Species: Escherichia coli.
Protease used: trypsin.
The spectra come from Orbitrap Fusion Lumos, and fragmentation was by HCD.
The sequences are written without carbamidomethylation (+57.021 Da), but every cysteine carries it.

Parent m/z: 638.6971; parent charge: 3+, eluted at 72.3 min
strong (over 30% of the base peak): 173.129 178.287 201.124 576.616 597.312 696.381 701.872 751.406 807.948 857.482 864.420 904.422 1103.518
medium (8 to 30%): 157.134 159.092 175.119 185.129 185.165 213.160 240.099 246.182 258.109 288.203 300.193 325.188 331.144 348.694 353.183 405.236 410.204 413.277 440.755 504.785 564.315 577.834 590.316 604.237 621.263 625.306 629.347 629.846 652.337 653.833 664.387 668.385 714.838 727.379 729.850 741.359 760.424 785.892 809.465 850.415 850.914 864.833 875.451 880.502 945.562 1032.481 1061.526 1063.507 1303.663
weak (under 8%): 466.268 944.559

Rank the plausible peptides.
SLVIVVNKWDGLSQEVK [very high]

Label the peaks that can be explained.
807.948 is y14++, 751.406 is y13++, 857.482 is y15++, 701.872 is y12++, 201.124 is b2+, 173.129 is a2+, 300.193 is b3+, 652.337 is y11++, 1061.526 is y9+, 413.277 is b4+, 875.451 is y8+, 760.424 is y7+, 590.316 is y5+, 159.092 is imm. W, 577.834 is b10++, 246.182 is y2+, 1303.663 is y11+

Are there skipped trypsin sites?
n = 1; after K8.

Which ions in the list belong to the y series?
y2, y5, y7, y8, y9, y11, y12, y13, y14 and y15.